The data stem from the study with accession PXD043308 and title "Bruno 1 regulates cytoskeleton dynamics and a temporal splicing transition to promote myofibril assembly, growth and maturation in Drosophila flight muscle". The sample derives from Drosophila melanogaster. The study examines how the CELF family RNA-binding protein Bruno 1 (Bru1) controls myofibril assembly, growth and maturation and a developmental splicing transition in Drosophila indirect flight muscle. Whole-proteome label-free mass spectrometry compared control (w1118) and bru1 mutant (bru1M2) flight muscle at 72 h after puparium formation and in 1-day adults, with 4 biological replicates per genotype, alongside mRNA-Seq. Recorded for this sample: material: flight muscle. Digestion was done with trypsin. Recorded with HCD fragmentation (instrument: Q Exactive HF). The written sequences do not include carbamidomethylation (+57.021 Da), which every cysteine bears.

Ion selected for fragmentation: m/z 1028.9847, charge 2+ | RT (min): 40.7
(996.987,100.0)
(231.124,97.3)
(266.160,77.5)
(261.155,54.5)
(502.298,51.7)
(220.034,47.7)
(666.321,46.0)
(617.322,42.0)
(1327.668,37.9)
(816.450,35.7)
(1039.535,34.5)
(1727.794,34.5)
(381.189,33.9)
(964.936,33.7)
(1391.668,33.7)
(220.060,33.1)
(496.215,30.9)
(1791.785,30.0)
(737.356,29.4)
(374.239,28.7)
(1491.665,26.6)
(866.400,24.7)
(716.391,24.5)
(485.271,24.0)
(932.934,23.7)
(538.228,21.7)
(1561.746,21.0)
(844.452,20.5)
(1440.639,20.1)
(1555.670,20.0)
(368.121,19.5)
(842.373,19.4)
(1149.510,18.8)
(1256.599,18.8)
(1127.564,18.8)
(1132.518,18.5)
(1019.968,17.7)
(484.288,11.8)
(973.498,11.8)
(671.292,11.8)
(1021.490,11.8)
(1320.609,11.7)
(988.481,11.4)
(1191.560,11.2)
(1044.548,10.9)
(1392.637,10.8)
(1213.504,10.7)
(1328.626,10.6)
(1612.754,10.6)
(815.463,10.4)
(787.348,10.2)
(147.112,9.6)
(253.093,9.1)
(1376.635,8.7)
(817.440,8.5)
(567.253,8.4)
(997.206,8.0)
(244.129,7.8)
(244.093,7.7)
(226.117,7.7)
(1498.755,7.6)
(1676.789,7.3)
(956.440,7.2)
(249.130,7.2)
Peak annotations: {"y1": 147.112, "internal-DQ": 244.093, "y2-NH3": 244.129, "b2-NH3": 249.130, "internal-HN[Deamidated]": 253.093, "y2": 261.155, "b2": 266.160, "internal-HN[Deamidated]D": 368.121, "y3": 374.239, "b3": 381.189, "y4-H2O": 484.288, "y4-NH3": 485.271, "b4": 496.215, "y4": 502.298, "b5": 567.253, "y5": 617.322, "b6": 666.321, "b12^2": 671.292, "y6": 716.391, "b7": 737.356, "b15^2": 842.373, "y7": 844.452, "b8": 866.400, "y17-CH4SO^2": 932.934, "y17^2": 964.936, "y8": 973.498, "precursor-CH4SO^2": 996.987, "precursor-H2O^2": 1019.968, "y9": 1044.548, "y10-CH4SO": 1127.564, "b11-CH4SO": 1149.510, "y10": 1191.560, "b11": 1213.504, "y11": 1320.609, "b13-CH4SO": 1376.635, "y12": 1391.668, "b13": 1440.639, "b14-CH4SO": 1491.665, "b14": 1555.670, "y14": 1561.746, "y15": 1676.789, "y16": 1791.785}
Peptide: KHN[Deamidated]DAVAEM[Oxidation]AEQVDQLNK, high
Calculated monoisotopic mass: 2055.9531 Da | Mass error: +0.8 ppm | Explained intensity: 68% | Bond coverage: 17 of 17 | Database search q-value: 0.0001 | Precursor neutral mass: 2055.955 Da | Order taken from the database: none